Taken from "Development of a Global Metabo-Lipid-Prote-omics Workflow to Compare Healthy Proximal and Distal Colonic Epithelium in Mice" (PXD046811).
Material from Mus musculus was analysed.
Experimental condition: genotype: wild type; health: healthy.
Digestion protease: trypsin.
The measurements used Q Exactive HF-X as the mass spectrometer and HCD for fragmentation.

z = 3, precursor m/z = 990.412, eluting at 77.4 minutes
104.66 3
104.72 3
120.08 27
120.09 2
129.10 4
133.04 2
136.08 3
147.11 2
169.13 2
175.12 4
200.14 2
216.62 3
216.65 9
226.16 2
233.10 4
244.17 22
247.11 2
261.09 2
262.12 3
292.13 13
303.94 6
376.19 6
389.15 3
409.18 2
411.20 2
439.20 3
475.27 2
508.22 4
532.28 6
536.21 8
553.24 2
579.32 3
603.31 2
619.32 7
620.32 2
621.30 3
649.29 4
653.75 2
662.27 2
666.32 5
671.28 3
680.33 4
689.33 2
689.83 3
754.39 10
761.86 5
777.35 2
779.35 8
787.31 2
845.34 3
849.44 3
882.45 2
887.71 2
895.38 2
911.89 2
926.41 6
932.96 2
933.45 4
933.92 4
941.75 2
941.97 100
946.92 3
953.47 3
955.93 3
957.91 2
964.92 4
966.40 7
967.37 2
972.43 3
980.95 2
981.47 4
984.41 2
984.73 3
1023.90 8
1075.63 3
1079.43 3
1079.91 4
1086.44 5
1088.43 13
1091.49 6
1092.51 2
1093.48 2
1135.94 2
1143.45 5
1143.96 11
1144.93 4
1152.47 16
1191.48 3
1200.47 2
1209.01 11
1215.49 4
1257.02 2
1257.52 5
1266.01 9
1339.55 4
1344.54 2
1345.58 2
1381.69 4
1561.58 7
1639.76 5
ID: SGFFNLQEDNQKGC[+57.0215]EEC[+57.0215]FC[+57.0215]SGVSNR
How sure: 0.99
Molecular formula: C121H181N37O45S3
Monoisotopic mass: 2968.2174 Da
Intensity explained: 44%
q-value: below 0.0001
Source protein: Laminin subunit alpha-2 (Lama2, Q60675)
Position in protein: 498-522
Species: Mus musculus
Fragment assignments:
m/z 120.08: imm. F
m/z 133.04: imm. C(cam)
m/z 175.12: y1+
m/z 262.12: int FN
m/z 292.13: b3+
m/z 376.19: y3+
m/z 409.18: int FFN
m/z 411.20: a4+
m/z 439.20: b4+
m/z 475.27: y4+
m/z 532.28: y5+
m/z 536.21: b5-NH3+
m/z 553.24: b5+
m/z 619.32: y6+
m/z 649.29: b6-NH3+
m/z 666.32: b6+
m/z 777.35: b7-NH3+
m/z 779.35: y7+
m/z 845.34: y14++
m/z 926.41: y8+
m/z 966.40: y16++
m/z 984.41: prec-H2O+++
m/z 984.73: prec-NH3+++
m/z 1023.90: y17++
m/z 1079.43: y18-H2O++
m/z 1079.91: y18-NH3++
m/z 1086.44: y9+
m/z 1088.43: y18++
m/z 1143.45: y19-H2O++
m/z 1143.96: y19-NH3++
m/z 1152.47: y19++
m/z 1200.47: y20-NH3++
m/z 1209.01: y20++
m/z 1215.49: y10+
m/z 1257.02: y21-H2O++
m/z 1257.52: y21-NH3++
m/z 1266.01: y21++
m/z 1339.55: y22++
m/z 1344.54: y11+
m/z 1561.58: y13+